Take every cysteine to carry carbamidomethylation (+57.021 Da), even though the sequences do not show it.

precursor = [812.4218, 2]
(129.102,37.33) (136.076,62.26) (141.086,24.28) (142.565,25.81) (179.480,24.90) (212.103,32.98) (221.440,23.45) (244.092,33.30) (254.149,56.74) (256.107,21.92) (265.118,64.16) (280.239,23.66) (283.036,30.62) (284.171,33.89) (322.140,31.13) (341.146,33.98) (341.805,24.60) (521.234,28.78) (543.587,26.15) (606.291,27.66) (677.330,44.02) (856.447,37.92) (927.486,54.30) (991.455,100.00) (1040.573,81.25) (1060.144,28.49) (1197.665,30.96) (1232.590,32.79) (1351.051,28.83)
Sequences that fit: {"GADSPGVLAAVDSTVHK": 0.90}
Modified residues: none; Explained intensity: 30%; Protein match: Protein disulfide-isomerase A5 (PDIA5, A0A671XHK1); Protein positions: 358-374; Organism: Sparus aurata; Neutral mass: 1622.829 Da; Residues whose order the peaks leave open: G1-D3, S4-V7, A10-V15, H16-K17
Peak assignments:
y1-H2O 129.10
b3 244.09
internal PGV 254.15
y2 284.17
y8 856.45
y9 927.49
y10 1040.57
Further peaks fit a co-eluting peptide: YTGAQINEAACDLAK, 2+, precursor 812.88. Ions: b2 265.12, b3 322.14, b5 521.23, y5 606.29, y6 677.33, y9 991.46, y11 1232.59

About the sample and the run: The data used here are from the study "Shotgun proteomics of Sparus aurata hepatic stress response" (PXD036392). Sampled organism(s): Sparus aurata. Sample conditions: material: liver; trial: overcrowding; time: 54 days. Digestion enzyme: trypsin. MS used: Q Exactive.